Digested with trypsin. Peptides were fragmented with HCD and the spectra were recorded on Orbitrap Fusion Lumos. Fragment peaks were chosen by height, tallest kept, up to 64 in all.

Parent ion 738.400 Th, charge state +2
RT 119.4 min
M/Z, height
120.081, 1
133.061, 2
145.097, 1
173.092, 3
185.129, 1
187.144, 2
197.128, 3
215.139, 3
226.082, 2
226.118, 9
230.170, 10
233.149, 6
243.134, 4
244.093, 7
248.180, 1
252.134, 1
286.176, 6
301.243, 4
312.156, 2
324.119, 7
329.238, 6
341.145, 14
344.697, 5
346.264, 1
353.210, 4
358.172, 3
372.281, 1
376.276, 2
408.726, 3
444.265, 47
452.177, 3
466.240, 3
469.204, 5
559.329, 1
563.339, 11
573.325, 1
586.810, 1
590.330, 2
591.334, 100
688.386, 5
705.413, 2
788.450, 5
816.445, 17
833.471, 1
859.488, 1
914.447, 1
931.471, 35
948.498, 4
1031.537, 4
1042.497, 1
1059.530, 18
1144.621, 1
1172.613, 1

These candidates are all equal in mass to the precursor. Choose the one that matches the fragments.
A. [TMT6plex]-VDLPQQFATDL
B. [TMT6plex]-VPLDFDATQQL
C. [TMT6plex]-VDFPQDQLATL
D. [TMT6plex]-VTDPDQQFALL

The answer is C, [TMT6plex]-VDFPQDQLATL. Series b and y, matched ions: 2 for A, 1 for B, 9 for C and 2 for D.

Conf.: 99%
Labelled peaks: y2 233.15 | b1 329.24 | b2 444.27 | b3 591.33 | b4 688.39 | b5 816.45 | b6 931.47 | b7 1059.53 | b8 1172.61 | y2-H2O 215.14 | y3-H2O 286.18 | b3-H2O 573.33 | b6-NH3 914.45 | b7-NH3 1042.50 | a1 301.24 | a3 563.34 | a5 788.45 | a7 1031.54 | a8 1144.62 | internal AT-CO 145.10 | internal AT 173.09 | internal LA 185.13 | internal PQ 226.12 | internal QD 244.09 | internal PQD 341.15 | internal PQDQ 469.20 | Imm-F 120.08 | whole tag 230.17